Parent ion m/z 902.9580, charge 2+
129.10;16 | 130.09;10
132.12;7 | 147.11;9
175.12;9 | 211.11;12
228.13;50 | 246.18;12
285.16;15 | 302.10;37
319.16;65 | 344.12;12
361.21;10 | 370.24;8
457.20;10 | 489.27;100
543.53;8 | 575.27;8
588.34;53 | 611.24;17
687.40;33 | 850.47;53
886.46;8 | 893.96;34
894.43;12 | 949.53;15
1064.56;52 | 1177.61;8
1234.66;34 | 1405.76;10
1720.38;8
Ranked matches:
* LNNDNGLDVYVVGIGDK [0.99]
Modifications: none; Elemental formula: C78H125N21O28; Error: +0.6 ppm; Cleavages seen: 11 of 16; Protein: Histidine--tRNA ligase (hisS, A0A3Q8CSX6); Taxon: Liquorilactobacillus hordei; Observed mass: 1803.901 Da
Fragment annotation: 489.27 y(5), 319.16 y(3), 588.34 y(6), 850.47 y(8), 1064.56 y(10), 228.13 b(2), 1234.66 y(12), 893.96 p-H2O++, 687.40 y(7), 611.24 b(6)-NH3, 129.10 y(1)-H2O, 949.53 y(9), 285.16 internal NGL, 894.43 p-NH3++, 211.11 b(2)-NH3, 344.12 internal NND, 457.20 b(4), 130.09 y(1)-NH3, 147.11 y(1)

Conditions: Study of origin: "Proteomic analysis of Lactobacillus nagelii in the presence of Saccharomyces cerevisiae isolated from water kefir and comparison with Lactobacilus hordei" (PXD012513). The sample: organism: Liquorilactobacillus hordei; strain: TMW 1.1822; material: whole culture cells; treatment: none (single culture); time: 10 hour; medium: water kefir medium. Digestion enzyme: trypsin. The fragmentation method was HCD, and the measurements were made on Q Exactive HF.